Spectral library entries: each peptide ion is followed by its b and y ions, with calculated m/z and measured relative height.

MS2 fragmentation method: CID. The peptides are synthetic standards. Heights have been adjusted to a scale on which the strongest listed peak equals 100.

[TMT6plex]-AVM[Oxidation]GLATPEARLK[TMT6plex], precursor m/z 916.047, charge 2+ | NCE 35
301.207; 12 b1 | 376.276; 44 y1 | 400.276; 69 b2 |
471.800; 6 y6(2+) | 489.360; 12 y2 | 547.311; 13 b3 |
604.333; 19 b4 | 614.385; 3 y9(2+) | 642.896; 12 y10(2+) |
645.461; 9 y3 | 671.871; 22 b11(2+) | 716.498; 100 y4 |
717.417; 37 b5 | 728.413; 16 b12(2+) | 765.947; 44 y12(2+) |
788.454; 62 b6 | 845.541; 18 y5 | 889.501; 60 b7 |
942.593; 53 y6 | 986.554; 12 b8 | 1043.641; 22 y7 |
1114.678; 31 y8 | 1115.597; 49 b9 | 1227.762; 10 y9 |
1284.784; 19 y10 | 1342.735; 13 b11 | 1431.819; 12 y11 |
1455.819; 10 b12 | 1530.888; 9 y12

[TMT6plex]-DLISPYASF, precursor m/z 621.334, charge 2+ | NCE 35
253.118; 44 y2 | 324.155; 6 y3 | 458.281; 11 b2 |
487.219; 6 y4 | 571.365; 89 b3 | 584.271; 67 y5 |
658.397; 100 b4 | 671.304; 50 y6 | 918.513; 28 b6 |
989.551; 83 b7 | 1076.583; 22 b8

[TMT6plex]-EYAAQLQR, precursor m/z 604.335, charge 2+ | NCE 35
175.119; 9 y1 | 303.178; 5 y2 | 343.701; 2 y6(2+) |
359.213; 40 b1 | 416.262; 9 y3 | 522.276; 35 b2 |
544.320; 12 y4 | 593.313; 38 b3 | 615.357; 17 y5 |
664.350; 48 b4 | 686.394; 31 y6 | 792.409; 100 b5 |
849.458; 73 y7 | 905.493; 50 b6 | 1033.552; 42 b7

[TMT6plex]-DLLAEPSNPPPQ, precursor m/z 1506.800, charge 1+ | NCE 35
438.235; 6 y4 | 458.281; 6 b2 | 571.365; 16 b3 |
642.402; 20 b4 | 736.362; 11 y7 | 771.445; 71 b5 |
865.405; 1 y8 | 868.498; 3 b6 | 955.530; 6 b7 |
1069.573; 100 b8 | 1162.610; 1 y11 | 1166.625; 17 b9 |
1263.678; 3 b10